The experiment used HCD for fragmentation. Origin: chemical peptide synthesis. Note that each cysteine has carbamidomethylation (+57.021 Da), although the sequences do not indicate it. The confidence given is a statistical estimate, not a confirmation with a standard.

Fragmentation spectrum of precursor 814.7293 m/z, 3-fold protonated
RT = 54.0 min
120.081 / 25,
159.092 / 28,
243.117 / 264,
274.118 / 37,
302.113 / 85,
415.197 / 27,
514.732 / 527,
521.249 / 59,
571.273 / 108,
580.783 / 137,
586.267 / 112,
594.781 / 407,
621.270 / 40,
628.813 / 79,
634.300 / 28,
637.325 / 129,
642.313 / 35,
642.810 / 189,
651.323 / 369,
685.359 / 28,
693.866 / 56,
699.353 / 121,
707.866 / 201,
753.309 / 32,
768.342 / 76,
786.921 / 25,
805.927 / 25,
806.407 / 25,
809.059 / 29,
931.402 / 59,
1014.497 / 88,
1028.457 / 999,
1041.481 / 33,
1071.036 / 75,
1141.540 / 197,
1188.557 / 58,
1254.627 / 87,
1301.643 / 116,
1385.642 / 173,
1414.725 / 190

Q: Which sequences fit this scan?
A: DWLNQRNNFLLPYFTEDEK - firm

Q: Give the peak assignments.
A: 621.270 y5+ | 768.342 y6+ | 931.402 y7+ | 1028.457 y8+ | 514.732 y8++ | 1141.540 y9+ | 571.273 y9++ | 1254.627 y10+ | 1014.497 y16++ | 1071.036 y17++ | 302.113 b2+ | 415.197 b3+ | 1041.481 b8+ | 521.249 b8++ | 1188.557 b9+ | 594.781 b9++ | 1301.643 b10+ | 651.323 b10++ | 1414.725 b11+ | 707.866 b11++ | 586.267 b9-NH3++ | 642.313 b10-H2O++ | 642.810 b10-NH3++ | 699.353 b11-NH3++ | 274.118 a2+ | 809.059 parent-NH3+++ | 753.309 int(PYFTED) | 120.081 immonium F | 159.092 immonium W

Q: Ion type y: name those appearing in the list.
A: y5, y6, y7, y8, y9, y10, y16 and y17.